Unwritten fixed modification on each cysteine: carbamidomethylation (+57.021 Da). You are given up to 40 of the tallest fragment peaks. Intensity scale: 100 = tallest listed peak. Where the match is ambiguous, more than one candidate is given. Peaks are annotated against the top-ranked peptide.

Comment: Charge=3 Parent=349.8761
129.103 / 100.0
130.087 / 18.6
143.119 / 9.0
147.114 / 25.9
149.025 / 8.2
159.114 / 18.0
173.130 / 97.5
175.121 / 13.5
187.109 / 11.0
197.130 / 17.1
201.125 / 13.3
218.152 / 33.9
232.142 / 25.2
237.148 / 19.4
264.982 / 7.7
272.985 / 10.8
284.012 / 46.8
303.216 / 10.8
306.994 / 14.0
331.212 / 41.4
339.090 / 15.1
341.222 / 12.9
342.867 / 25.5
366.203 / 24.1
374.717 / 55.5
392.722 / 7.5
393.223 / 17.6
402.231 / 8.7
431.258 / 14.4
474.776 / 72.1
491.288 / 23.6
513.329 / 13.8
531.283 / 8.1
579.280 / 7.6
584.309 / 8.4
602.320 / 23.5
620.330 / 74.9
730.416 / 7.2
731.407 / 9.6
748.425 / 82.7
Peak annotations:
ion	m/z
y1	147.114
y2	218.152
y3 2+	159.114
y5	491.288
y6	620.330
y7	748.425
y7 2+	374.717
y8 2+	431.258
y9 2+	474.776
b2	187.109
b7 2+	366.203
y1-H2O	129.103
y1-NH3	130.087
y2-NH3	201.125
y6-H2O	602.320
y7-H2O	730.416
Candidate sequences:
#1 VSIKESSVAK [99%]
Modifications: none
Elemental formula: C45H82N12O16
Theoretical neutral mass: 1046.5972 Da
Precursor mass error: +8.9 ppm
Share of listed intensity explained: 57%
Backbone bonds with an ion: 8 of 9
Protein: MOB-like protein phocein (MOB4, Q9Y3A3)
Organism: Homo sapiens

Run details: The sample was taken from Homo sapiens. The digestion used trypsin. Method used for fragmentation: HCD.